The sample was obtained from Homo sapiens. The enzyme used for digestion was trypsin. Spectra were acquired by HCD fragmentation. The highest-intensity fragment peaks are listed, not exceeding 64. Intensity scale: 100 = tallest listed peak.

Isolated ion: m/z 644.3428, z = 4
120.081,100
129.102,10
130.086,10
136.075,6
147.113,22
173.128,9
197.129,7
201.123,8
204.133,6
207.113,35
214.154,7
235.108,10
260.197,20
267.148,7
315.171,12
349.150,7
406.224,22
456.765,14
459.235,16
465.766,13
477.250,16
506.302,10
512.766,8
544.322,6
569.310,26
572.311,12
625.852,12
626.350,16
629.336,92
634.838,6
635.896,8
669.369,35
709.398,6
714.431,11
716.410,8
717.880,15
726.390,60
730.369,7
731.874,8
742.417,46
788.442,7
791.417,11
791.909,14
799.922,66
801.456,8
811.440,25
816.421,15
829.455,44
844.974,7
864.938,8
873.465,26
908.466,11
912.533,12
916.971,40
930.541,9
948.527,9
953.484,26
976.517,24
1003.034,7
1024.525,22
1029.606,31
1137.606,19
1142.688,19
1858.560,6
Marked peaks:
- 120.081: immonium F
- 129.102: y1-H2O
- 130.086: y1-NH3
- 147.113: y1
- 173.128: internal SL-CO
- 201.123: internal SL
- 207.113: internal SF-CO
- 235.108: internal SF
- 315.171: b6²⁺
- 349.150: internal FNS
- 406.224: b8-H2O²⁺
- 459.235: b4
- 477.250: y8²⁺
- 512.766: y9²⁺
- 544.322: a5
- 569.310: y10²⁺
- 572.311: b5
- 625.852: y11²⁺
- 626.350: y11²⁺ iso1
- 629.336: b6
- 669.369: y12²⁺
- 717.880: y13-NH3²⁺
- 726.390: y13²⁺
- 742.417: b7
- 791.417: y14-NH3²⁺
- 799.922: y14²⁺
- 801.456: a8
- 811.440: b15²⁺
- 816.421: y7
- 829.455: b8
- 864.938: y15-NH3²⁺
- 873.465: y15²⁺
- 908.466: b17²⁺
- 916.971: y16²⁺
- 948.527: a9
- 953.484: y8
- 976.517: b9
- 1024.525: y9
- 1137.606: y10
Peptide call: RQSSLGLSFFNSILAHGDLRNNK (0.99)
PTMs: none
Theoretical neutral mass: 2573.3463 Da
Matched intensity: 79%
Source protein: VPS35 endosomal protein-sorting factor-like (VPS35L, Q7Z3J2)
Position in protein: 886-908
Precursor neutral mass: 2573.342 Da